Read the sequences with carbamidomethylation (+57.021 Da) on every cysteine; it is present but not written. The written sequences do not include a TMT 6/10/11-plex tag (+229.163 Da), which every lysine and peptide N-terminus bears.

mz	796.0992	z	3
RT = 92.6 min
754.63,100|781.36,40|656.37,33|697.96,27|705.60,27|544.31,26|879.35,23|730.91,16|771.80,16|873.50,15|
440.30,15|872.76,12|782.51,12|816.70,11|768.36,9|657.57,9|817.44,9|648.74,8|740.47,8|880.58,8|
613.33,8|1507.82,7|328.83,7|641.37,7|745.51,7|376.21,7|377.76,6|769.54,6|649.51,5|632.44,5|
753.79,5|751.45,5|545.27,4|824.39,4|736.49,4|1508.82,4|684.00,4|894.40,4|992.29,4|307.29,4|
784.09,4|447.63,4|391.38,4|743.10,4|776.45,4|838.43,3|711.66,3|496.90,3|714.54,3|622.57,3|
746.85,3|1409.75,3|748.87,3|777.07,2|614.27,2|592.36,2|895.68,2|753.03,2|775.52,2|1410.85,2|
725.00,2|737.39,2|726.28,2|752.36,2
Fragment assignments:
  376.21 y1
  544.31 y3
  879.35 y6
  440.30 y6++
  496.90 y7++
  768.36 y12++
  816.70 y13++
  641.37 b7++
  697.96 b8++
  1507.82 b9
  754.63 b9++
  838.43 b11++
  613.33 y4-H3PO4
  307.29 y4-H3PO4++
  781.36 y6-H3PO4
  391.38 y6-H3PO4++
  894.40 y7-H3PO4
  656.37 b2-H3PO4
  736.49 b2-H2O
  328.83 b2-H3PO4++
  592.36 b7-H3PO4++
  632.44 b7-H2O++
  648.74 b8-H3PO4++
  1409.75 b9-H3PO4
  705.60 b9-H3PO4++
  745.51 b9-H2O++
  872.76 b12-H3PO4++
  545.27 y3 isotope
  614.27 y4-H3PO4 isotope
  657.57 b2-H3PO4 isotope
  1410.85 b9-H3PO4 isotope
  1508.82 b9 isotope
Proposed peptide: KS[Phospho]PPTTMLLPAS[Phospho]PAK (confidence 80%) / KSPPTT[Phospho]MLLPAS[Phospho]PAK (confidence 10%) / KSPPT[Phospho]TMLLPAS[Phospho]PAK (confidence 5%)
These differ only in where the modification sits.
Protein's organism: Homo sapiens

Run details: The origin of the sample is Homo sapiens. Experimental condition: strain: HEK293T; material: cells; extract: phosphopeptide enrichment (Fe-NTA); fraction: 1. Protease for the digest: trypsin. Acquisition details: instrument Orbitrap Fusion Lumos, fragmentation CID. Fragment masses are of low resolution, good to about 0.5 m/z.